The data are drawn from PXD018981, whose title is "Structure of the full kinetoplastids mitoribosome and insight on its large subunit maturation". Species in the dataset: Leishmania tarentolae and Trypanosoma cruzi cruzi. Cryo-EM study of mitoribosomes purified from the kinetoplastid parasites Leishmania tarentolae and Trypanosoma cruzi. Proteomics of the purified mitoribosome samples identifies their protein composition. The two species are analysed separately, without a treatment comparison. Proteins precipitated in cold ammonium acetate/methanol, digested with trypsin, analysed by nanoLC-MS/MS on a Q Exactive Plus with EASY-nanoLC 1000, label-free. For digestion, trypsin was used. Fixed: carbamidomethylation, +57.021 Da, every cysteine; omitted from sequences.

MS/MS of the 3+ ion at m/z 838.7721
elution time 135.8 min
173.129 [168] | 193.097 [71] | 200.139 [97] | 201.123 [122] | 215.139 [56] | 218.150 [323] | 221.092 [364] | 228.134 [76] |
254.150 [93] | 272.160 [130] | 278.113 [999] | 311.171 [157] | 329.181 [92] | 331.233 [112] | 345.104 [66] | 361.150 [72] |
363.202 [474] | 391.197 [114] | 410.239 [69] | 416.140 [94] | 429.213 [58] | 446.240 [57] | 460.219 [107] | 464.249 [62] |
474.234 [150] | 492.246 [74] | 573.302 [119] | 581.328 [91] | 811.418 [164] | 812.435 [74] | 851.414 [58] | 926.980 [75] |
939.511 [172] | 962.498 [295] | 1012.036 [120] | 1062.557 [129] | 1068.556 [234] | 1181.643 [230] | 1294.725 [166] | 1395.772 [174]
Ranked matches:
1. YGGLTVANDDLTLLEKTESYIAK (prob. 0.99)
Modifications: none
Molecular formula: C112H180N26O39
Error: +1.7 ppm
Intensity explained: 87%
Bonds covered: 15 of 22
Protein: Uncharacterized protein (LtaPh_3032500, A0A640KPI4)
Protein positions: 159-181
Organism: Leishmania tarentolae
Marked peaks:
* 218.150 = y2
* 331.233 = y3
* 581.328 = y5
* 811.418 = y7
* 939.511 = y8
* 1068.556 = y9
* 1181.643 = y10
* 1294.725 = y11
* 1395.772 = y12
* 926.980 = y16 2+
* 962.498 = y17 2+
* 1012.036 = y18 2+
* 1062.557 = y19 2+
* 221.092 = b2
* 278.113 = b3
* 391.197 = b4
* 492.246 = b5
* 200.139 = y2-H2O
* 201.123 = y2-NH3
* 474.234 = b5-H2O
* 573.302 = b6-H2O
* 193.097 = a2
* 363.202 = a4
* 464.249 = a5
* 215.139 = int. LT
* 228.134 = int. GGL
* 254.150 = int. GLT-H2O
* 272.160 = int. GLT
* 329.181 = int. GGLT
* 345.104 = int. NDD
* 416.140 = int. ANDD